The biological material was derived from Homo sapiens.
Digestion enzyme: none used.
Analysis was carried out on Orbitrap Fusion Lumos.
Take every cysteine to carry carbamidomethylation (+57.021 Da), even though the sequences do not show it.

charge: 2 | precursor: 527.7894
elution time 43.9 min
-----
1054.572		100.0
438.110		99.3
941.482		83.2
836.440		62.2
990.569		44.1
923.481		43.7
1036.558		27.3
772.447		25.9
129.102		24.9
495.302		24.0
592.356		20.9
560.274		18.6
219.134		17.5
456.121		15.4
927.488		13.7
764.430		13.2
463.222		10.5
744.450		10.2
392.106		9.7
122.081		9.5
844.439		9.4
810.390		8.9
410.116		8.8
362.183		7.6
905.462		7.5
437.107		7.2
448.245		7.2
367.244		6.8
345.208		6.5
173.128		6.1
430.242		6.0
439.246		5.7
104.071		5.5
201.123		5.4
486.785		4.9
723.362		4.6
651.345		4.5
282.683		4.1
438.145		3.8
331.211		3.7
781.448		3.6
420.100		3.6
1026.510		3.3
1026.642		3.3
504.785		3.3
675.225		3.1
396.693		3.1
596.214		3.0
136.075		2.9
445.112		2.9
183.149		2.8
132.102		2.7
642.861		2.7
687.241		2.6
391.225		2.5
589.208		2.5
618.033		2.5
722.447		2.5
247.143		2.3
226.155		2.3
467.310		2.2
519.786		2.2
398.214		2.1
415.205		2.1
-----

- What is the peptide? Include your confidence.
  LPRQPPM(ox)SL (0.99)

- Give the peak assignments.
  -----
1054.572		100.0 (parent+)
438.110		99.3 (?)
941.482		83.2 (y8+)
836.440		62.2 (b7+)
990.569		44.1 (?)
923.481		43.7 (b8+)
1036.558		27.3 (?)
772.447		25.9 (b7-CH4SO+)
129.102		24.9 (?)
495.302		24.0 (b4+)
592.356		20.9 (b5+)
560.274		18.6 (y5+)
219.134		17.5 (y2+)
456.121		15.4 (?)
927.488		13.7 (?)
764.430		13.2 (?)
463.222		10.5 (y4+)
744.450		10.2 (?)
392.106		9.7 (?)
122.081		9.5 (?)
844.439		9.4 (y7+)
810.390		8.9 (?)
410.116		8.8 (?)
362.183		7.6 (?)
905.462		7.5 (b8-H2O+)
437.107		7.2 (?)
448.245		7.2 (?)
367.244		6.8 (b3+)
345.208		6.5 (b6++)
173.128		6.1 (?)
430.242		6.0 (?)
439.246		5.7 (?)
104.071		5.5 (?)
201.123		5.4 (y2-H2O+)
486.785		4.9 (?)
723.362		4.6 (internal PRQPPM(ox))
651.345		4.5 (?)
282.683		4.1 (?)
438.145		3.8 (?)
331.211		3.7 (?)
781.448		3.6 (?)
420.100		3.6 (?)
1026.510		3.3 (?)
1026.642		3.3 (?)
504.785		3.3 (?)
675.225		3.1 (?)
396.693		3.1 (?)
596.214		3.0 (?)
136.075		2.9 (?)
445.112		2.9 (?)
183.149		2.8 (a2+)
132.102		2.7 (y1+)
642.861		2.7 (?)
687.241		2.6 (?)
391.225		2.5 (?)
589.208		2.5 (?)
618.033		2.5 (?)
722.447		2.5 (?)
247.143		2.3 (?)
226.155		2.3 (?)
467.310		2.2 (a4+)
519.786		2.2 (?)
398.214		2.1 (?)
415.205		2.1 (?)
-----

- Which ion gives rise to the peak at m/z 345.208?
  m/z: 345.208 | Ion: b6++ | Description: the first 6 residues (LPRQPP), charge 2+